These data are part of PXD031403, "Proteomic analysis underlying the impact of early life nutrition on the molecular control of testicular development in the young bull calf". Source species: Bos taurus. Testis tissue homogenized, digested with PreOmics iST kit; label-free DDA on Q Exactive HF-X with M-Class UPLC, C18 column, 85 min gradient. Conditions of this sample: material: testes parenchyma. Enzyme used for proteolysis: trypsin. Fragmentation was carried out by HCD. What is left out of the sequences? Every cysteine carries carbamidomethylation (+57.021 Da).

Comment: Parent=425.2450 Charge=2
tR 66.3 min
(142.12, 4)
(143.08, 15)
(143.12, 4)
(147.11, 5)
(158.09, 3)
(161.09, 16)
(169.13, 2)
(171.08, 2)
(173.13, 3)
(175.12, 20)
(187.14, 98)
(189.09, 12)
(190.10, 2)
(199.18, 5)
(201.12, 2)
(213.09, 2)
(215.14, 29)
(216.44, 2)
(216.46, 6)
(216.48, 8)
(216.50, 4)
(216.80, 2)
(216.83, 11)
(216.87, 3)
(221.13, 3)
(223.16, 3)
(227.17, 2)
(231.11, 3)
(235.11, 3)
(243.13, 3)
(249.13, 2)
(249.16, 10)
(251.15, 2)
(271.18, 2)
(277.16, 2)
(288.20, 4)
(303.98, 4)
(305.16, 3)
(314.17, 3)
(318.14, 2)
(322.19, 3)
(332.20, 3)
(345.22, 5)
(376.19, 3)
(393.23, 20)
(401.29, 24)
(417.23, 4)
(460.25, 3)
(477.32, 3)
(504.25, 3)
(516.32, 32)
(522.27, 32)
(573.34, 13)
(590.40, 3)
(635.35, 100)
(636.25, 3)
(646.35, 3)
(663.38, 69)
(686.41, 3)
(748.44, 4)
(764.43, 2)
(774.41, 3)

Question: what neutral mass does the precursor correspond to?
Using (m/z − 1.00728) × 2, the mass is 848.475 Da.

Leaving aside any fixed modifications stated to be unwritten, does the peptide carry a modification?
No reportable modification.

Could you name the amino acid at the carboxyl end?
Arginine, written R.

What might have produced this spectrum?
TLLEAFR
Confidence: near certain

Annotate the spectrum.
y1-NH3+ at 158.09, y1+ at 175.12, a2+ at 187.14, int(LL-CO) at 199.18, b2+ at 215.14, int(LL) at 227.17, int(LE) at 243.13, y2-NH3+ at 305.16, int(LEA) at 314.17, y2+ at 322.19, y3+ at 393.23, y4-H2O+ at 504.25, y4+ at 522.27, y5+ at 635.35, y6+ at 748.44
Probable co-eluting peptide: STFDLLR/2 at m/z 426.23, with b2+ at 189.09, y2+ at 288.20, y3+ at 401.29, y4+ at 516.32, y5+ at 663.38, y6+ at 764.43